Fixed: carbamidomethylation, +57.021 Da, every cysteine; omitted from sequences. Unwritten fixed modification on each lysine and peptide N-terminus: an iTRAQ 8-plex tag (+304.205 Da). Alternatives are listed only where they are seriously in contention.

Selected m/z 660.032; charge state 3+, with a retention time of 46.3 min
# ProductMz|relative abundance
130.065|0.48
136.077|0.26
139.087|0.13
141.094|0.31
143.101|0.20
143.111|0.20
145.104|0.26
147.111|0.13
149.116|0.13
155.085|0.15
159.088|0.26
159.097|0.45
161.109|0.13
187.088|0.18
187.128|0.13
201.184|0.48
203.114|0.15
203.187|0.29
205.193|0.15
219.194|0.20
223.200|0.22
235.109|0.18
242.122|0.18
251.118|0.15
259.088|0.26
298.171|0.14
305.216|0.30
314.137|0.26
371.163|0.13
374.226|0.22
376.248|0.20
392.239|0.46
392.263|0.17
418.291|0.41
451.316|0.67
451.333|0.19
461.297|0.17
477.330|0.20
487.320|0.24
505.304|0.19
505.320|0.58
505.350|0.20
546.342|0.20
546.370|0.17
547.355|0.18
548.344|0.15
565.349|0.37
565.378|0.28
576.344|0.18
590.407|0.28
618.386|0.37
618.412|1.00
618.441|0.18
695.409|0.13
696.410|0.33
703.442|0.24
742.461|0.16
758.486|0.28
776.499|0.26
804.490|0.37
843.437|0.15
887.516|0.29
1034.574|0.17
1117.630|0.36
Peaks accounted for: {"y1": 451.316, "y2": 565.349, "y3": 696.410, "b1": 392.239, "b2": 505.320, "b3": 618.412, "b4": 804.490, "b6": 1034.574, "y2-NH3": 548.344, "b2-H2O": 487.320, "b5-H2O": 887.516, "b7-H2O": 1117.630, "a2": 477.330, "a3": 590.407}
Top candidate: SLLWTETFMNK (confidence 0.99)
Modified residues: only the fixed ones; Molecular formula: C77[13C]14H144N20[15N]2O24S; Monoisotopic mass: 1977.0855 Da; Share of listed intensity explained: 33%; Source protein: Integrin subunit alpha V (ITGAV, A0ABI7YCS4); Location: 929-939; Neutral mass: 1977.074 Da; Stretches of unproven order: T5-E6, T7-F8

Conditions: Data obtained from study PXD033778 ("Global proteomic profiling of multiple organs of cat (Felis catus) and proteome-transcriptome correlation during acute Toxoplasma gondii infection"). The sample was sourced from Felis catus. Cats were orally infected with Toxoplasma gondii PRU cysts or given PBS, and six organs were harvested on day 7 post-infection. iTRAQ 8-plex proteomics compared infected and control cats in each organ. Conditions of this sample: time: 7 days post-infection. Proteolysis was carried out with trypsin. The mass spectrometer was TripleTOF 5600.